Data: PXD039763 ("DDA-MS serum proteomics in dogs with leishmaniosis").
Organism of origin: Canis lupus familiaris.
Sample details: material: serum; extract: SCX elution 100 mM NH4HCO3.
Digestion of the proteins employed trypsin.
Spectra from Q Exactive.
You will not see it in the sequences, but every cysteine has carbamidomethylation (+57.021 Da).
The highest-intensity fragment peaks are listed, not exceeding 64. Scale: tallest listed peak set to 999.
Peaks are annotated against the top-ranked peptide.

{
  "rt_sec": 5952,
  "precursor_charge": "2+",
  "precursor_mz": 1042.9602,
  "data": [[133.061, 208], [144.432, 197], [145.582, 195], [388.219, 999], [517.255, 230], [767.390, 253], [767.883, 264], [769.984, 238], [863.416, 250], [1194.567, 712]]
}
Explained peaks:
- 388.219: y4
- 517.255: y5
- 863.416: y8
- 1194.567: y11
Candidate: VEDCCLNPAYAFQEPGSK
Confidence: 0.60
Neutral mass: 2083.906 Da